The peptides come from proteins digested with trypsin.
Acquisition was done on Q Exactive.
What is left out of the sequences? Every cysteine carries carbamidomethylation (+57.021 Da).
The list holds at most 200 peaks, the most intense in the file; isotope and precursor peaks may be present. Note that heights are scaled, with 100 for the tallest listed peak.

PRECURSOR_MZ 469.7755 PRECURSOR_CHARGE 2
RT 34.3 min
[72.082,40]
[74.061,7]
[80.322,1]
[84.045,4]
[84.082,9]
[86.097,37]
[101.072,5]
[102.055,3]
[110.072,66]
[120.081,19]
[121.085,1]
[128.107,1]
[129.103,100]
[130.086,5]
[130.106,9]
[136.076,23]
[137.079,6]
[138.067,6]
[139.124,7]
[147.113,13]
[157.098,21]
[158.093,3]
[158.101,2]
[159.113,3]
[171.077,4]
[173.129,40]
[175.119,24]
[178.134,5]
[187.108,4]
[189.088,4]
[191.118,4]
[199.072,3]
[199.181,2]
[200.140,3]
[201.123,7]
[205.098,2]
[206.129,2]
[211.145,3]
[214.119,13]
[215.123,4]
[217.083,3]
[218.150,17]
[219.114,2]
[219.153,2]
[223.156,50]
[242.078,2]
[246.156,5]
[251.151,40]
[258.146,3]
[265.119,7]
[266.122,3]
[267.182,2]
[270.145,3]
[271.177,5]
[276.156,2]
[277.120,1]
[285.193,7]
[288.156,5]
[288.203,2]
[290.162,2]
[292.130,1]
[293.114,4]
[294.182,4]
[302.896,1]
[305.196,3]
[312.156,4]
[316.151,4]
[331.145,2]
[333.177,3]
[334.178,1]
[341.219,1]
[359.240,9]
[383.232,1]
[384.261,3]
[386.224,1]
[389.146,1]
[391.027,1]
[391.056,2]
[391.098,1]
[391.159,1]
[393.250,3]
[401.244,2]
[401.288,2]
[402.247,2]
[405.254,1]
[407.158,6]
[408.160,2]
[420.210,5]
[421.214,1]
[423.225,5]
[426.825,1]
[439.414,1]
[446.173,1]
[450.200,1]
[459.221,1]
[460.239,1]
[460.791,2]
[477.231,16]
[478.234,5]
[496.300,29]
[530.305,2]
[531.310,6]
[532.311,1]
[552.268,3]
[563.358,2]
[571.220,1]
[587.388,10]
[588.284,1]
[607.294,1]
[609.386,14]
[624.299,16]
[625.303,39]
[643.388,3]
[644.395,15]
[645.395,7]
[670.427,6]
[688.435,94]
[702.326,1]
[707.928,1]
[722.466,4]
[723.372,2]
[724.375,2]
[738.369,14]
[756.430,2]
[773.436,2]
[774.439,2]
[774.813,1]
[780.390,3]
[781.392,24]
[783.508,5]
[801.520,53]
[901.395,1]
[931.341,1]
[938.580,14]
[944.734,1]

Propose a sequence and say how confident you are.
ESLLHIAR - 99%

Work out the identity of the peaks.
84.045  E-H2O immonium
86.097  L/I immonium
102.055  a1
110.072  H immonium
158.093  y1-NH3
175.119  y1
189.088  a2
199.072  b2-H2O
217.083  b2
246.156  y2
305.196  y5++
312.156  b3-H2O
359.240  y3
405.254  y7++
496.300  y4
609.386  y5
722.466  y6
Probable second peptide in the scan: GVGVFGSDAK [z=2] - y1 147.113, b2 157.098, b3 214.119, y2 218.150, y3 333.177, y4 420.210, y5 477.231, y6 624.299, y7 723.372, y8 780.390